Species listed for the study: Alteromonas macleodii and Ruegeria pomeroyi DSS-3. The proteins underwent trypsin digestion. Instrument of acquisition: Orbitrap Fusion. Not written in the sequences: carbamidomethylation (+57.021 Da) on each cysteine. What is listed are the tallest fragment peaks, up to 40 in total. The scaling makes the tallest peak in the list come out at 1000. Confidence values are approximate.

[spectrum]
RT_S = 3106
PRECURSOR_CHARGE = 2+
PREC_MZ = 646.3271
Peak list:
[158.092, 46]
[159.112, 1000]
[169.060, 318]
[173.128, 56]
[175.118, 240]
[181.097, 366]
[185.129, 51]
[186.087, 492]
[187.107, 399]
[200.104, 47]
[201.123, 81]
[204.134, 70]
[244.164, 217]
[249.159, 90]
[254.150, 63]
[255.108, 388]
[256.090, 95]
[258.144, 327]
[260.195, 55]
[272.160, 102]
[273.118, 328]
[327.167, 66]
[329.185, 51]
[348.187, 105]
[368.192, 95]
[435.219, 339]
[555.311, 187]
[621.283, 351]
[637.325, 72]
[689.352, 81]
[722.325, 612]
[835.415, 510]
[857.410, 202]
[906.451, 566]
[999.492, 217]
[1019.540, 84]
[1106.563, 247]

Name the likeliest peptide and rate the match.
GQSLALTGESGSGK
Confidence: secure, 99%

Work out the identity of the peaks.
a2 (158.092), b2-NH3 (169.060), internal SL-CO (173.128), internal LA (185.129), b2 (186.087), y2-NH3 (187.107), internal SL (201.123), y2 (204.134), internal SLA-H2O (254.150), b3-H2O (255.108), b3-NH3 (256.090), internal SLA (272.160), b3 (273.118), y4 (348.187), b4-H2O (368.192), y5 (435.219), y7 (621.283), p-H2O++ (637.325), y8 (722.325), y9 (835.415), y10 (906.451), y11 (1019.540), y12 (1106.563)

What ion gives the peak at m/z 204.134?
m/z 204.134 corresponds to y2, i.e. the last 2 residues (GK), charge 1+.

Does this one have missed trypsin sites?
Zero.

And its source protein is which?
ABC transporter, ATP-binding protein (SPO2181, Q5LRE9, Ruegeria pomeroyi), residues 75 to 88.

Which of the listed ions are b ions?
b2 and b3.